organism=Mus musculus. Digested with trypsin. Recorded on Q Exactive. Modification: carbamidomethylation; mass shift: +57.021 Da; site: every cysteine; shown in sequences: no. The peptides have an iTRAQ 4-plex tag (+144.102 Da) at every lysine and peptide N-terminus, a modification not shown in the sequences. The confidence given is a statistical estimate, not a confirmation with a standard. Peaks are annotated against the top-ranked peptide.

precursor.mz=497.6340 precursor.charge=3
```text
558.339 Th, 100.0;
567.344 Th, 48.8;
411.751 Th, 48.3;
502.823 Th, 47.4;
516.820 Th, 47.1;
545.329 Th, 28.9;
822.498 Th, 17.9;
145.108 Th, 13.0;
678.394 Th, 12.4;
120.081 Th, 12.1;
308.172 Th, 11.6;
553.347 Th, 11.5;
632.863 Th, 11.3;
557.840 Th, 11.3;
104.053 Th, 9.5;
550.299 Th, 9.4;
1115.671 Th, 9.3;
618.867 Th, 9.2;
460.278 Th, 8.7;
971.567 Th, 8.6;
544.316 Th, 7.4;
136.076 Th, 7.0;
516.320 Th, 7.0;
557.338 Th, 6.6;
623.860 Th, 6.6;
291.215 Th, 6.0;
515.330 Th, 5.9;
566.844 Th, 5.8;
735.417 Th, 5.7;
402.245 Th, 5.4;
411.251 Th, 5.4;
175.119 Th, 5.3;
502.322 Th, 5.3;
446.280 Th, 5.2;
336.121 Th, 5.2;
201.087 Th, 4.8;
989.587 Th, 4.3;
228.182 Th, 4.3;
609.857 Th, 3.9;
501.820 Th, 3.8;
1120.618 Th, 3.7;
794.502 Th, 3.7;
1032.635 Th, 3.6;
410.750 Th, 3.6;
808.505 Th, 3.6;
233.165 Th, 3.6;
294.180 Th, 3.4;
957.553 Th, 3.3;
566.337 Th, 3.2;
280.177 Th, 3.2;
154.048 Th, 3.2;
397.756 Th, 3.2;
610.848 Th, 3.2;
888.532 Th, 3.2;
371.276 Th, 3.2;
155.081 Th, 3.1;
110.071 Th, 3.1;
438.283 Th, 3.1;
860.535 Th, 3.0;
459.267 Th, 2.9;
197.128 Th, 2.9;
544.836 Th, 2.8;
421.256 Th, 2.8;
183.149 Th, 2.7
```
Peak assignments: -
Call: no peptide assigned